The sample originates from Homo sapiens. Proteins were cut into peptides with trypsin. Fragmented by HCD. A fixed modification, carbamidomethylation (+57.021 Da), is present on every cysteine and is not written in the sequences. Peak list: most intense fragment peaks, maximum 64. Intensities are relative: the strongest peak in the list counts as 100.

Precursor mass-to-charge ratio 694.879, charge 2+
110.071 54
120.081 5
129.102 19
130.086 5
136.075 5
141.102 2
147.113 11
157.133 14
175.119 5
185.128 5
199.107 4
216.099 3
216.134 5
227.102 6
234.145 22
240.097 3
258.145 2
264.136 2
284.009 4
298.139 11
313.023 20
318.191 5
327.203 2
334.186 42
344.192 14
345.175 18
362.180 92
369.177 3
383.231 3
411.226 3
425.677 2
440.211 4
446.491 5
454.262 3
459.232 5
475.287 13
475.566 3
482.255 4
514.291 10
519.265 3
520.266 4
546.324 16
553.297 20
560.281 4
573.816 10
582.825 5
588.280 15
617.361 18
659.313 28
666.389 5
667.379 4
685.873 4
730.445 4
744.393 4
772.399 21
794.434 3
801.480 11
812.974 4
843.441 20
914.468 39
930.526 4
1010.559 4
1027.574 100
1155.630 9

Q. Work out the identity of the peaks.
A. y1 +K at 147.113; y2 +S at 234.145; y4 +IQ at 475.287; y5 +A at 546.324; y6 +A at 617.361; y7 +I at 730.445; y8 +A at 801.480; y9 +E at 930.526; y11++ +HP at 582.825; b3 +(-17.03)-QLH at 362.180; b4 +P at 459.232; b5 +E at 588.280; b6 +A at 659.313; b7 +I at 772.399; b8 +A at 843.441; b9 +A at 914.468; b10 +I at 1027.574; b10++ at 514.291; b11 +Q at 1155.630; y1-H2O at 129.102; y1-NH3 at 130.086; y2-H2O at 216.134; y3-H2O at 344.192; y3-NH3 at 345.175; y10-NH3 at 1010.559; y11-H2O++ at 573.816; a3 at 334.186; a5 at 560.281; precursor-H2O++ at 685.873; AI-CO internal at 157.133; AI internal at 185.128; PE-CO internal at 199.107; QS internal at 216.099; PE internal at 227.102; PEA internal at 298.139; AIAA internal at 327.203; PEAI internal at 411.226; PEAIAA internal at 553.297; imm(H) at 110.071

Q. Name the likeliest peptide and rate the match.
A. (-17.03)-QLHPEAIAAIQSK
ID confidence: 0.99

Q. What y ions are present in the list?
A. y1, y2, y4, y5, y6, y7, y8, y9 and y11.

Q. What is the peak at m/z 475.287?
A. The ion observed at m/z 475.287 is y4. It represents the last 4 residues (IQSK), charge 1+.